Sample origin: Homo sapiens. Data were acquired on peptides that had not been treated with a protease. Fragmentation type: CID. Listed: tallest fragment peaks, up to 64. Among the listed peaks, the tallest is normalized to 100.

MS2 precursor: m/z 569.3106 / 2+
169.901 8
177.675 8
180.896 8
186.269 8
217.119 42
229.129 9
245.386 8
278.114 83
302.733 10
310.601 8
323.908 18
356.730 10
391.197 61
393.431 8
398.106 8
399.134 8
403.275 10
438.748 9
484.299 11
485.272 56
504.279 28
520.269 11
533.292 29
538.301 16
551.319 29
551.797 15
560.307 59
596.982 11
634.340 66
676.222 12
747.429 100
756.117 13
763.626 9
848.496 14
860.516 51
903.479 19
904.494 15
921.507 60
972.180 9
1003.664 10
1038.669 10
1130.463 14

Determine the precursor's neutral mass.
Take the m/z, subtract 1.00728, multiply what remains by 2, and you get 1136.607 Da.

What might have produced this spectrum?
YNILTKSTPT (prob. 99%)

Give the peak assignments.
217.119 -> y2 | 278.114 -> b2 | 391.197 -> b3 | 504.279 -> b4 | 533.292 -> y5 | 560.307 -> p-H2O²⁺ | 634.340 -> y6 | 747.429 -> y7 | 860.516 -> y8 | 903.479 -> b8-H2O | 904.494 -> b8-NH3 | 921.507 -> b8

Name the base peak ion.
The ion y7 accounts for m/z 747.429: the last 7 residues (LTKSTPT), charge 1+.

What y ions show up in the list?
y2, y5, y6, y7 and y8.

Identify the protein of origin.
Retinoid-inducible serine carboxypeptidase (SCPEP1, Q9HB40), residues 270 to 279.